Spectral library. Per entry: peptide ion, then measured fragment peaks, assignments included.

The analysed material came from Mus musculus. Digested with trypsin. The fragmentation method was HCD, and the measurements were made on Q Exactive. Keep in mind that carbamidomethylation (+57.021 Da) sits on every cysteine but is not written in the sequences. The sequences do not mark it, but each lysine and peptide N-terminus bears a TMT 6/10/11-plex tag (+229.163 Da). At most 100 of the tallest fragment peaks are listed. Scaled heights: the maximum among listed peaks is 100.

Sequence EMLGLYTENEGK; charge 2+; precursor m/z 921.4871
100.098 1
102.056 1 imm(E)
110.072 2
120.081 3
136.076 7 imm(Y)
157.133 1
158.093 1
158.136 1
173.150 5
175.119 4
175.157 3
176.160 5
186.153 6
188.160 13
229.167 6
230.171 100 tag ion
248.181 2
301.208 3
301.244 4
302.153 1 internal-MLG
313.244 1
328.236 1
329.239 7
331.218 26 a1
344.213 3
358.211 2
359.213 60 b1
376.276 19 y1
414.292 6
416.262 3
428.307 4
433.298 39 y2
462.259 14 a2
489.249 1
490.254 50 b2
505.319 1
542.332 3
543.335 11
544.331 4 y3-H2O
562.341 10 y3
575.343 10 a3
603.338 23 b3
622.304 11
626.374 11
644.898 8
659.357 2 y4-NH3
660.360 36 b4
676.383 13 y4
735.388 2
739.455 2
745.448 10 a5
773.445 16 b5
782.390 1
788.407 1 y5-NH3
805.428 5 y5
859.491 1
868.502 1
889.951 1
890.452 3
906.474 11 y6
908.503 4
912.487 1 precursor-H2O++
912.978 2 precursor-NH3++
936.510 8 b6
1037.556 3 b7
1044.513 3
1051.526 1 y7-H2O
1052.520 2 y7-NH3
1062.549 1
1069.536 8 y7
1132.665 1
1166.606 1 b8
1167.597 1
1176.647 4
1182.623 1 y8
1239.641 7 y9
1281.632 1
1288.789 2
1291.675 1
1352.721 4 y10
1354.730 2
1410.685 1
1484.753 1
1559.251 1
1560.859 1
1668.827 1
1684.842 3
1873.284 1
Confidence: secure

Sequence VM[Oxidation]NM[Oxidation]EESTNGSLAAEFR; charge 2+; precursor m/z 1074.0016
112.087 2 imm(R-NH3)
112.223 2
112.279 3
112.335 2
115.087 4
120.081 11 imm(F)
123.187 2
152.366 2
158.093 10 y1-NH3
175.119 31 y1
176.160 4
186.153 2
188.160 5
190.098 2
223.775 2
223.894 2
229.167 3
230.171 100 tag ion
248.463 2
253.167 9
262.826 2
270.192 3
301.244 90 a1
305.161 5 y2-NH3
322.188 42 y2
325.610 2
329.239 52 b1
330.146 3
376.276 4
385.257 2
412.277 16 b2-CH4SO
481.298 3
490.924 3
498.325 14
502.313 3
522.268 4 y4
526.320 14 b3-CH4SO
532.379 9
562.323 5 a3
567.336 3
579.330 2
592.968 3
593.304 3 y5
613.796 4
706.388 3 y6
715.429 3
732.458 8
738.397 4
740.603 2
802.399 4 b5-CH4SO
829.635 3
850.441 5 y8
867.443 11
878.198 4
884.462 3
886.276 5
904.964 3
905.465 5
913.975 20
954.475 5
964.483 5 y9
966.986 9
967.476 4
971.611 3
974.487 3
982.166 9
988.984 5
993.730 5
1001.497 15
1002.979 3
1006.981 4
1010.003 81
1012.972 3
1021.492 4
1034.487 10
1042.002 21 precursor-CH4SO++
1065.531 5 y10
1098.450 9
1098.567 8
1152.563 12 y11
1281.598 3 y12
1335.620 3
1410.672 3
1547.215 3
1690.774 10
1691.748 5
1862.845 4
Confidence: secure

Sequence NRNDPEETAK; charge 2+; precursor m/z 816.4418
100.076 1
100.390 3
114.092 1
116.071 4
142.086 9
144.102 6
146.081 3
158.118 100
160.097 4
170.118 8
172.133 6
176.160 2
184.133 11
186.076 11
186.112 2
188.128 44
188.160 1
189.087 1
200.128 8
202.144 11
216.123 3
218.139 7
230.139 5
230.170 20 tag ion
242.139 3
244.155 13
258.170 4
261.181 5
262.165 9
271.202 1
273.181 4
274.165 7
289.176 3
301.176 1
302.196 3
303.191 1
305.171 1
317.208 5
319.186 3
319.222 3
329.171 4
329.206 4
331.222 3
333.202 8
343.224 2
344.212 2 b1
345.239 3
347.218 10
357.239 3
373.198 4
375.249 24
376.208 3
376.276 13 y1
377.191 3
389.228 2
403.243 3
431.275 7
447.314 7 y2
448.303 3
449.285 2
458.293 5
460.303 1
478.313 2
492.292 2
500.314 5 b2
504.330 3
506.308 4
520.322 5
534.340 6
548.362 8 y3
562.372 6
563.331 3
597.331 2 b3-NH3
614.358 5 b3
631.384 3
640.372 3
643.401 1
657.400 11
657.917 1
677.401 8 y4
687.362 3
711.368 2 b4-H2O
712.358 18 b4-NH3
721.468 4
723.448 1
728.381 2
729.385 61 b4
780.987 4
786.923 2
799.419 1
807.438 3 precursor-H2O++
807.928 9 precursor-NH3++
807.997 1
885.482 3 y6-H2O
903.499 41 y6
955.476 1 b6
1274.612 2
1457.721 4
1474.756 7
1477.752 3
Confidence: secure

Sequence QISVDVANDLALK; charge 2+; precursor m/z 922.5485
101.071 2 imm(Q)
110.072 18
110.097 2
116.071 2
120.081 8
136.076 6
155.082 2
155.118 2
157.098 2
158.917 2
173.150 11
175.120 10
176.160 5
183.149 6
186.153 16
187.108 2 internal-SV
188.160 2
201.123 3 internal-IS
205.694 2
211.145 3
215.139 2
222.190 2
226.083 1
227.102 2
229.118 1 internal-DL
229.167 2
230.170 100 tag ion
230.180 2
240.098 2
243.134 1
247.197 12
248.181 2
249.098 2
255.261 2
264.337 2
273.181 2
273.213 2
277.528 1
281.752 1
301.115 6 internal-AND
302.135 2 internal-SVD
310.212 2
330.234 30 a1
331.254 2
332.628 2
345.198 2
358.229 75 b1
376.276 60 y1
386.726 2
387.271 2
388.191 1
409.262 1
433.297 3
436.257 2
441.223 2
443.317 10 a2
461.454 1
471.313 27 b2
489.360 31 y2
490.316 2
528.334 2
530.350 2 a3
540.336 7 b3-H2O
558.346 30 b3
560.398 14 y3
629.419 6 a4
639.402 6 b4-H2O
649.301 2
657.413 8 b4
673.480 26 y4
708.548 3
772.440 38 b5
788.509 3 y5
871.512 11 b6
902.551 6 y6
909.299 2
942.545 8 b7
958.982 2
973.588 11 y7
1072.653 8 y8
1074.129 2
1171.618 10 b9
1187.673 2 y9
1279.504 2
1355.735 3 b11
1373.775 3 y11
1374.771 6
1486.854 2
1689.960 6
Confidence: secure